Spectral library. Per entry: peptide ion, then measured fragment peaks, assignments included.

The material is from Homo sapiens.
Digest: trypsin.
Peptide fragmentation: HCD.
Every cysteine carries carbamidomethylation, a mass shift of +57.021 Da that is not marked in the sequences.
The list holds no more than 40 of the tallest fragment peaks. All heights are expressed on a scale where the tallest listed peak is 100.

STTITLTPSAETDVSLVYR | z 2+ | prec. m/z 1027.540
147.112 5
175.118 6 [y1]
187.143 4 [internal-TI-CO]
201.123 4 [internal-SL]
203.065 4
215.139 7 [internal-TI]
227.102 5
254.112 6
272.124 14 [b3-H2O]
289.163 9
290.132 5 [b3]
298.175 6 [internal-TTI-H2O]
301.275 6
301.314 11
316.185 6 [internal-TTI]
355.161 5
367.193 4
385.207 9 [b4-H2O]
388.226 4
450.236 7
468.244 11
486.253 7 [b5-H2O]
504.266 5 [b5]
551.286 4
569.293 5
581.323 5
587.302 4
588.337 5
637.364 5 [y5]
682.372 5
700.390 4 [b7-H2O]
718.391 4 [b7]
736.434 9 [y6]
1081.547 4 [y9]
1239.616 5 [y11]
1251.697 5
1336.672 100 [y12]
1437.723 36 [y13]
1550.797 8 [y14]
1651.824 11 [y15]
Estimated probability: 0.99